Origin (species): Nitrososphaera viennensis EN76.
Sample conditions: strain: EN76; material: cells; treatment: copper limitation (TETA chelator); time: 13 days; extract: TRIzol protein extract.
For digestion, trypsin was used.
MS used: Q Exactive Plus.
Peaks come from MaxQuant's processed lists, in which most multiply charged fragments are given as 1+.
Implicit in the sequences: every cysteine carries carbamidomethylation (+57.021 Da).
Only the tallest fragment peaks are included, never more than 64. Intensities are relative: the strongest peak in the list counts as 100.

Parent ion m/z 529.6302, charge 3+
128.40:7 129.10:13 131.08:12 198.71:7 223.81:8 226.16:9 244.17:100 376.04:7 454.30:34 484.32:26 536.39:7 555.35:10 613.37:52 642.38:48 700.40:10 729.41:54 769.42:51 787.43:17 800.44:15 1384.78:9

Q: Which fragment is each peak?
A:
244.17,y2
729.41,y7
613.37,b5
769.42,b7-H2O
642.38,y6
454.30,y4
484.32,b4
787.43,b7
800.44,y8
129.10,y1-H2O
555.35,y5
700.40,b6
226.16,y2-H2O

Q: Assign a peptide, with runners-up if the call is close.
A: TRLIESSASSTPLPK
Probability correct: 99%

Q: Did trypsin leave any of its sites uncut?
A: 1 (after R2).

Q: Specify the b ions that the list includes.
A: b4, b5, b6 and b7.